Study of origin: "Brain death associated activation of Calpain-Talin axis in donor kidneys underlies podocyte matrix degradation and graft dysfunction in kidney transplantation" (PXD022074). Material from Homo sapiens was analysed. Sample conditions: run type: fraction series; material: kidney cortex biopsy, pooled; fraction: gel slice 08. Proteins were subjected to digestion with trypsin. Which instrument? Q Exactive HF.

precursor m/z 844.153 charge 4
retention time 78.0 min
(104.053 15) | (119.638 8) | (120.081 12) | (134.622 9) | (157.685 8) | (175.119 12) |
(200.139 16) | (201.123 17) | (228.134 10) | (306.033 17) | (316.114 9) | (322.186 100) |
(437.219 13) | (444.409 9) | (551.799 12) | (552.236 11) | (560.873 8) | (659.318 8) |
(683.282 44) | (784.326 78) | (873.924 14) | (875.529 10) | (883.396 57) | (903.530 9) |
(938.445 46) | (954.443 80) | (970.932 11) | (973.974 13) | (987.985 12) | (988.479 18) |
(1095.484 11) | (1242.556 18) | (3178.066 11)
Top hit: KKM[Oxidation]DLIDLEDETIDAEVMNSLAVTMDDFR
Est. probability: 0.90
Intensity explained: 76% | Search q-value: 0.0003 | Protein: Transitional endoplasmic reticulum ATPase (VCP, P55072) | Protein positions: 425-453 | Residues the ladder does not order: K1-E9, D10-A15, M18-L21
Peak labels: 175.119 [y1]; 322.186 [y2]; 437.219 [y3]; 552.236 [y4]; 683.282 [y5]; 784.326 [y6]; 883.396 [y7]; 954.443 [y8]; 551.799 [b9++]; 873.924 [b15++]; 938.445 [b16++]; 987.985 [b17++]; 201.123 [internal SL]; 316.114 [internal DAE]; 104.053 [M immonium]; 120.081 [F immonium]; 988.479 [b17++ isotope]